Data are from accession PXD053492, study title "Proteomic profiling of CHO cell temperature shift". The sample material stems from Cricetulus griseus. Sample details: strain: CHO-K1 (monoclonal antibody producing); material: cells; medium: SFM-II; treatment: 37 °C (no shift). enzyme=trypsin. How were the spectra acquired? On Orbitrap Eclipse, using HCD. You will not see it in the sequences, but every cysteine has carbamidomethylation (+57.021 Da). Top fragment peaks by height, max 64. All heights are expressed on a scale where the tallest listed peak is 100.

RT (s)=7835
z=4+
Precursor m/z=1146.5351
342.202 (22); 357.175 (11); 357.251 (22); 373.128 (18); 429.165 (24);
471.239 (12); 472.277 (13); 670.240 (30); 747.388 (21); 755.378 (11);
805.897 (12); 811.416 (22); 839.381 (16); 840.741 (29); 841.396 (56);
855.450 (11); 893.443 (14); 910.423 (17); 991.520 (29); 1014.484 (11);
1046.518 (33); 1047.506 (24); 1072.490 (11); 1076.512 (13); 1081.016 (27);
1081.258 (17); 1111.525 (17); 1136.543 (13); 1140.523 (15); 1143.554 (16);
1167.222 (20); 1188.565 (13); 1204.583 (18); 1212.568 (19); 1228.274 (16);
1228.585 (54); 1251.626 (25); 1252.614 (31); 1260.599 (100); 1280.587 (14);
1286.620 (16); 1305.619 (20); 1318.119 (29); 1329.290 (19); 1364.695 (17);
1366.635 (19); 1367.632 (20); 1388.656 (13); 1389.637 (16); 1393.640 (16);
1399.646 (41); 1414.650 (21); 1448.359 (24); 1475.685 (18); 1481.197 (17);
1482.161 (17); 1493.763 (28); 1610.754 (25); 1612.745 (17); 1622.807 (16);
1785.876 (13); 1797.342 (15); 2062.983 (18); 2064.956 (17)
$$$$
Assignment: IEVEQALAHPYLEQ[Deamidated]YYDPSDEPIAEAPFKFDM[Oxidation]ELDDLPK
Posterior probability: 65%
Runners-up: IEVEQALAHPYLEQYYDPSDEPIAEAPFKFDM[Oxidation]ELDDLPK selected as M+1, probability 10%; IEVEQ[Deamidated]ALAHPYLEQYYDPSDEPIAEAPFKFDM[Oxidation]ELDDLPK, probability 10%; something else, probability 15%
Precursor neutral mass: 4582.111 Da
Peak annotations, assuming the first:
b3: 342.202
int(VEQ): 357.175
y3: 357.251
int(PSDE): 429.165
b4: 471.239
y4: 472.277
b13^2+: 747.388
y13^2+: 805.897
y7-H2O: 811.416
y22^3+: 840.741
y14^2+: 841.396
b15^2+: 893.443
b9: 991.520
y18^2+: 1046.518
b18-NH3^2+: 1072.490
b18^2+: 1081.016
y28^3+: 1111.525
b11: 1251.626
y22^2+: 1260.599
y23^2+: 1318.119
b12: 1364.695
y11: 1366.635
y11 iso1: 1367.632
y24^2+: 1399.646
y36^3+: 1414.650
y25^2+: 1481.197
b13: 1493.763
y13: 1610.754
b14: 1622.807
b15: 1785.876